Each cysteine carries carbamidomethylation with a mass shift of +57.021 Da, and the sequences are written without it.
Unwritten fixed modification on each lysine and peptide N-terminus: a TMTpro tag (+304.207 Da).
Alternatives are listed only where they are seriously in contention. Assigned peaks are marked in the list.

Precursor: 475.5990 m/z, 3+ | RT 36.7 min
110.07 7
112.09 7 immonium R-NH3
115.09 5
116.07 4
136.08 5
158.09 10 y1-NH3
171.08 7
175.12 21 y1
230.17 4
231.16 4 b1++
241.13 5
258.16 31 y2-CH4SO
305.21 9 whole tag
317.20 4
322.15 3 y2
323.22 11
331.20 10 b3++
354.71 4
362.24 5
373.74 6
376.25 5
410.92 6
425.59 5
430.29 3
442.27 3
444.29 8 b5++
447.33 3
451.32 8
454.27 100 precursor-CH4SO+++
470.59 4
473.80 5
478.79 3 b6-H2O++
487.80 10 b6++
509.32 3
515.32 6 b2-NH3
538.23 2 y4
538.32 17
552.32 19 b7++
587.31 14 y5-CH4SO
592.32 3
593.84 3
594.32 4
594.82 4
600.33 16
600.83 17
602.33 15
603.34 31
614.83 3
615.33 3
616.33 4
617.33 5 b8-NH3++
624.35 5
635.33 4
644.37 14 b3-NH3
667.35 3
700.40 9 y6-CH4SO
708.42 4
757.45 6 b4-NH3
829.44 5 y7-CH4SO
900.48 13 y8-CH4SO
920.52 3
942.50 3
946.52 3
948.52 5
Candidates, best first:
1. RAEILSEM[+15.9949]R (99%)
Chemical formula: C53[13C]7H106N16[15N]2O19S; Error: -1.8 ppm; Cleavages seen: 6 of 8; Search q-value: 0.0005; From protein: 2'-5'-oligoadenylate synthase 3 (OAS3, Q9Y6K5); Organism: Homo sapiens; Measured neutral mass: 1423.775 Da

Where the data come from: The sample originates from Homo sapiens. The sample was digested using trypsin. MS/MS on Orbitrap Exploris 480, fragmentation by HCD.